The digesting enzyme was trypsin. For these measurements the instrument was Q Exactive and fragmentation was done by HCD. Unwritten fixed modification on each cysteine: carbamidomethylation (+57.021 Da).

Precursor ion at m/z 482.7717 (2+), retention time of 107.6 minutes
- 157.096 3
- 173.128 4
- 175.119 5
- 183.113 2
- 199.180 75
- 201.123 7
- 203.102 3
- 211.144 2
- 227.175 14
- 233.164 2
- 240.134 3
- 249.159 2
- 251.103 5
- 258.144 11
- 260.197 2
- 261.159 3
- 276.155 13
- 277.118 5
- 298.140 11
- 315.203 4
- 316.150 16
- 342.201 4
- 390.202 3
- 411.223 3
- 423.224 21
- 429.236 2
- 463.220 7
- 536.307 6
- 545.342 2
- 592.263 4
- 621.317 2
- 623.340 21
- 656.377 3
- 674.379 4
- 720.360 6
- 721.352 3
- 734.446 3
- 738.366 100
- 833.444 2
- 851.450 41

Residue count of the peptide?
Residue count: 8.

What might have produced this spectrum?
LLDSLFEK
Match probability: 99%

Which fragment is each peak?
mz,ion
738.366,y6
199.180,a2
851.450,y7
623.340,y5
423.224,y3
316.150,int. LDS
227.175,b2
276.155,y2
298.140,int. LDS-H2O
258.144,y2-H2O
201.123,int. SL
463.220,int. DSLF
720.360,y6-H2O
536.307,y4
277.118,int. FE
342.201,b3
173.128,int. SL-CO
411.223,b4-H2O
261.159,int. LF
390.202,int. LFE
833.444,y7-H2O
429.236,b4
233.164,int. LF-CO
183.113,int. SL-H2O

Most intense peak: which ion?
m/z: 738.366 | Ion: y6 | Description: the last 6 residues (DSLFEK), charge 1+